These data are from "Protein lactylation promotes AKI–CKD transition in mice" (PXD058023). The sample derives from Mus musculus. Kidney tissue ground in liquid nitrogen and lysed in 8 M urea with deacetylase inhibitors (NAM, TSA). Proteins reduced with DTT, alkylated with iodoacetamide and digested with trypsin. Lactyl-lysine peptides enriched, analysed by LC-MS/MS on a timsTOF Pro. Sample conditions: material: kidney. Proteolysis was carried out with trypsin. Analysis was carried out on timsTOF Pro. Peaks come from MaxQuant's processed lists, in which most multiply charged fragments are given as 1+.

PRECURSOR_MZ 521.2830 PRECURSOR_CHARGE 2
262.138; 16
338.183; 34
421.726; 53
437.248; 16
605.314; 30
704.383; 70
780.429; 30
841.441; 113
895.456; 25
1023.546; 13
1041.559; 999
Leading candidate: SIHVK(+86.04)EDK
Probability: 0.90
Mods: hydroxyisobutyrylation on K5 | Molecular formula: C45H76N12O16 | Calculated mass: 1040.5502 Da | Precursor mass error: +1.2 ppm | Intensity explained: 95% | Backbone bonds with an ion: 5 of 7 | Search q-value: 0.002 | Species: Mus musculus | Observed mass: 1040.551 Da | Stretches of unproven order: S1-I2, K5-E6
Annotated peaks: 262.138: y2, 605.314: y4, 704.383: y5, 841.441: y6, 338.183: b3, 437.248: b4, 780.429: b6, 895.456: b7, 1041.559: precursor